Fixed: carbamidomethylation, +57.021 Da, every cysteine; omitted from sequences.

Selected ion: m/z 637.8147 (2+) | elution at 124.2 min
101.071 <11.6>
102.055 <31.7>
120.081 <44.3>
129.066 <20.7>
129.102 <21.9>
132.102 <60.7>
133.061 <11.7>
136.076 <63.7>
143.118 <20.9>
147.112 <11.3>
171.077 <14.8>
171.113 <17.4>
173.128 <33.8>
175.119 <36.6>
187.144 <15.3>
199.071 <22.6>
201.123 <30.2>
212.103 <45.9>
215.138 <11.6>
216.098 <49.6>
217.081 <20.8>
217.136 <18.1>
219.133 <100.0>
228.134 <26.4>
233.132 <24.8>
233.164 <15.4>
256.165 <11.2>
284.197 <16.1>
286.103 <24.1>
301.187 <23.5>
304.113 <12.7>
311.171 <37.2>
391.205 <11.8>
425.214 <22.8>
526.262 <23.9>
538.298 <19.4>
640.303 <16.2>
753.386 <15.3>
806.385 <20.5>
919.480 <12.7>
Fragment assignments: 132.102: y1, 219.133: y2, 216.098: b2, 526.262: b5, 640.303: b6, 753.386: b7, 201.123: y2-H2O, 199.071: b2-NH3, 286.103: int(SSE-H2O), 304.113: int(SSE), 311.171: int(PNV), 425.214: int(NPNV), 538.298: int(PNVNL), 102.055: imm. E
Candidate: TNPNVNLSSESL
Estimated confidence: near certain
Other possibilities: none found
Modified residues: none | Intensity explained: 44% | Bonds covered: 6 of 11 | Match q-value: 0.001 | Peptide ends: one end was not made by the enzyme | Residues the ladder does not order: T1-N2, P3-V5, S8-E10

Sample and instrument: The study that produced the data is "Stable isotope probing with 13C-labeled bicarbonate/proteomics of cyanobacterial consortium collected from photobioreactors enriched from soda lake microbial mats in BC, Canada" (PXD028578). Taxonomy: Phormidium sp. OSCR. Sample details: material: cell pellet; treatment: 13C-bicarbonate (2% 13C); setting: stirred photobioreactor, 16:8 h light:dark. The protease here was trypsin. Acquisition: HCD on Q Exactive.